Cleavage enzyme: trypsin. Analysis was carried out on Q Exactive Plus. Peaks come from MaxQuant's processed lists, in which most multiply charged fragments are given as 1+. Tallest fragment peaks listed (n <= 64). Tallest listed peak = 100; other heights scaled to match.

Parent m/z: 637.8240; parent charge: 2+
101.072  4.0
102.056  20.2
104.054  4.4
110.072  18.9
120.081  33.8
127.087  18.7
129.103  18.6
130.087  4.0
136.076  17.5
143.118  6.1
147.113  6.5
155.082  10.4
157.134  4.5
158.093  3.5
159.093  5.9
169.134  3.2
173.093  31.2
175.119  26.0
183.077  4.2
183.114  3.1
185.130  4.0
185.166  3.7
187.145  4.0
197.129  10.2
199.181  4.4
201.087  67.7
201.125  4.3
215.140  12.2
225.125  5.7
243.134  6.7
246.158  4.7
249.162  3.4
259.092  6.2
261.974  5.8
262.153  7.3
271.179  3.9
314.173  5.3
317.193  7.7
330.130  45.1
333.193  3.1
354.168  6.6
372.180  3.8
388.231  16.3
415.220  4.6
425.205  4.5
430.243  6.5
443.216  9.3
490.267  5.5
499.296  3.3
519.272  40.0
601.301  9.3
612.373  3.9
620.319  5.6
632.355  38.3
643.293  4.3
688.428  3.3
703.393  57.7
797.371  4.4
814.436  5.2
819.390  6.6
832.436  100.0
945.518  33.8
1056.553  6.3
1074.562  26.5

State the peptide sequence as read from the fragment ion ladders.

The neutral mass is 1273.633 Da for the 2+ precursor at m/z 637.8240.

y ladder as read from the C-terminus, with water plus a proton (19.018) as the base:
y1 175.119: +156.101 = R
y2 246.158: +71.039 = A
y3 317.193: +71.035 = A
y4 388.231: +71.038 = A
y5 519.272: +131.041 = M
y6 632.355: +113.083 = L/I
y7 703.393: +71.038 = A
y8 832.436: +129.043 = E
y9 945.518: +113.082 = L/I
y10 1074.562: +129.044 = E
Interval from the last y ion to the full peptide (MH+): 200.08 = a gap consistent with A + E

The b ions, taken from the N-terminus, build up from a proton (1.007):
b2 201.087: +200.080 = a gap consistent with A + E
b3 330.130: +129.043 = E
b4 443.216: +113.086 = L/I
b6 643.293: +200.077 = a gap consistent with A + E

What the steps support is [200.080 Da]ELEALMAAAR; they leave the rest open. Any L could be I.

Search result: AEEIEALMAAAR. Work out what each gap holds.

200.080 = AE (calculated 200.080)
The whole peptide comes to 1273.634 Da, against 1273.633 measured.

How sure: firm, 99%
Explained peaks: 175.12 -> y1, 246.16 -> y2, 317.19 -> y3, 388.23 -> y4, 519.27 -> y5, 632.36 -> y6, 703.39 -> y7, 832.44 -> y8, 945.52 -> y9, 1074.56 -> y10, 201.09 -> b2, 330.13 -> b3, 443.22 -> b4, 643.29 -> b6, 158.09 -> y1-NH3, 1056.55 -> y10-H2O, 183.08 -> b2-H2O, 425.21 -> b4-H2O, 173.09 -> a2, 415.22 -> a4, 157.13 -> AL-CO internal, 185.13 -> AL internal, 215.14 -> EI-CO internal, 225.13 -> EI-H2O internal, 243.13 -> EI internal, 259.09 -> EE internal, 314.17 -> IEA internal, 354.17 -> EEI-H2O internal, 372.18 -> EEI internal, 102.06 -> imm. E, 104.05 -> imm. M